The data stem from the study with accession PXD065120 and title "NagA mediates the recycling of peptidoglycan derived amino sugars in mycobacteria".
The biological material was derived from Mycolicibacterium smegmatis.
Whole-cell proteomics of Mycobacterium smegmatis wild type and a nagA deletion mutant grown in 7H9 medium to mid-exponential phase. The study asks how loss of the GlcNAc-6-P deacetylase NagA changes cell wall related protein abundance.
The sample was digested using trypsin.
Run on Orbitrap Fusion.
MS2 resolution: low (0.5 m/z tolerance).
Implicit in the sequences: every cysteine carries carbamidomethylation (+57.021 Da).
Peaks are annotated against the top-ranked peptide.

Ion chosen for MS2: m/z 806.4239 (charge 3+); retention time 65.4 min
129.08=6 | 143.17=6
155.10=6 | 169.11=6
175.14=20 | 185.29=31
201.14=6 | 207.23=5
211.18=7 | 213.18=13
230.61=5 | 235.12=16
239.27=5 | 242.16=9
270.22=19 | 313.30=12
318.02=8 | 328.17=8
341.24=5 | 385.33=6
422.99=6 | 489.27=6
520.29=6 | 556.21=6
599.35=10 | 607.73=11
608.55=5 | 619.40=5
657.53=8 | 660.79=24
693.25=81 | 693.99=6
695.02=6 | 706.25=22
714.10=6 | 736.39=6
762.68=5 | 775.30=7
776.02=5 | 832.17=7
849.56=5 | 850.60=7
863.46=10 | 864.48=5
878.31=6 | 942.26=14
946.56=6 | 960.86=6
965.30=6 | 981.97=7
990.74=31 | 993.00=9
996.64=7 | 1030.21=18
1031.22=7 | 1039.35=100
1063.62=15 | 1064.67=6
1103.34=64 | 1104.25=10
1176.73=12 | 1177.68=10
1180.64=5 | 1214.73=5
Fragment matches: 175.14: y1; 422.99: y7++; 1214.73: y11; 607.73: y11++; 832.17: y15++; 942.26: y17++; 990.74: y18++; 660.79: y18+++; 1039.35: y19++; 693.25: y19+++; 1103.34: y21++; 213.18: b2; 270.22: b3; 341.24: b4; 1030.21: y19-H2O++; 185.29: a2; 242.16: a3; 313.30: y2-H2O or a4
Ranking:
1. LVGAPPGYIGYDQGGQLTEAVRR | 90%
Modifications: none
Matched intensity: 58%
Bond coverage: 9 of 22
From protein: Chaperone protein ClpB (clpB, I7G296)
Taxon: Mycolicibacterium smegmatis
Precursor neutral mass: 2416.250 Da